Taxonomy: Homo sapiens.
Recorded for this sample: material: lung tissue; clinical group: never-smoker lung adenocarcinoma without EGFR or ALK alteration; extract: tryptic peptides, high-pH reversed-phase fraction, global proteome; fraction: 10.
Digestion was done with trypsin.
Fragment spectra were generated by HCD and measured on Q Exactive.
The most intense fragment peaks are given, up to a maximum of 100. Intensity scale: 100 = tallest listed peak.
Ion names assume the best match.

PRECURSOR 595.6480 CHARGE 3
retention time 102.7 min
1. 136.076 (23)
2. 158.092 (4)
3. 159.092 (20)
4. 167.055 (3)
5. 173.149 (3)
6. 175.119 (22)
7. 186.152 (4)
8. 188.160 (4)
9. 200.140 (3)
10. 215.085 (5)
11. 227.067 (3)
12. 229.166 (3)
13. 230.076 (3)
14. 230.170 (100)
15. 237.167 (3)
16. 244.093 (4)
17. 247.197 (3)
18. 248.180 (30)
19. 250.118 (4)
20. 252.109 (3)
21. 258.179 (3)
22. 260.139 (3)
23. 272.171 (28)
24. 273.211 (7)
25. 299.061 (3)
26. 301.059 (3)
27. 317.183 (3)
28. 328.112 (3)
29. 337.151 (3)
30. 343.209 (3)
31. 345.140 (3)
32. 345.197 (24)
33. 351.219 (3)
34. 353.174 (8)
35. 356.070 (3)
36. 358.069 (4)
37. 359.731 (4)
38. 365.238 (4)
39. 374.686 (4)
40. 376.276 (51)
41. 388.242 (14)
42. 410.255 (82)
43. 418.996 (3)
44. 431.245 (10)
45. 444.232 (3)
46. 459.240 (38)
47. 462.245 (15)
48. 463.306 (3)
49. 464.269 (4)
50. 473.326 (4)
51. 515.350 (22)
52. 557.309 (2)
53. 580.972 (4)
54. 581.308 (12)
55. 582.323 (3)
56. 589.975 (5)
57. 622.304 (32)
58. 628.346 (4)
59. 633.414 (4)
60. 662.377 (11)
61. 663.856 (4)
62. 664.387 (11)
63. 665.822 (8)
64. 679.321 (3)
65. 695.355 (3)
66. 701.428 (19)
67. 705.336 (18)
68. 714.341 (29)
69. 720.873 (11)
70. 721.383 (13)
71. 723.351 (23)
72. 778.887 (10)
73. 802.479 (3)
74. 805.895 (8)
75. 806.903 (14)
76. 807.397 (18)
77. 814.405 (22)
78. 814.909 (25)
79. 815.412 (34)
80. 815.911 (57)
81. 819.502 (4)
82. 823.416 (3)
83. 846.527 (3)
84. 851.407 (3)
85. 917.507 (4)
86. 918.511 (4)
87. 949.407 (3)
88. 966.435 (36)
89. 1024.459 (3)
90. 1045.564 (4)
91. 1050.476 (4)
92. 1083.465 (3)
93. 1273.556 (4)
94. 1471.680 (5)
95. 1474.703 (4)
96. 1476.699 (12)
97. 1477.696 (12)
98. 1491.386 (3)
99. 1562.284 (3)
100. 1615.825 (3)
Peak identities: 136.076 immonium Y | 159.092 immonium W | 230.170 cleaved tag | 258.179 y2-NH3 2+ | 345.140 TQD internal | 345.197 b1 | 351.219 y3-NH3 2+ | 359.731 y3 2+ | 376.276 y1 | 410.255 y4 2+ | 431.245 a2 | 444.232 TWR internal | 459.240 b2 | 515.350 y2-NH3 | 582.323 y7 2+ | 589.975 parent-NH3 3+ | 622.304 b3 | 663.856 y8 2+ | 695.355 a4 | 701.428 y3-NH3 | 705.336 b9 2+ | 720.873 y9 2+ | 723.351 b4 | 802.479 y4-NH3 | 819.502 y4 | 823.416 a5 | 851.407 b5 | 917.507 y5-NH3 | 918.511 y5-NH3 M+1 | 949.407 b6-NH3 | 966.435 b6 | 1045.564 y6-NH3
Possible identities:
- [+229.1629]-DNYTQDTWRK[+229.1629] | 0.99
Theoretical neutral mass: 1783.9259 Da | Precursor mass error: -2.1 ppm | Share of listed intensity explained: 50% | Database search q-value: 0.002 | Neutral mass: 1783.922 Da | Cleavage: one end was not made by the enzyme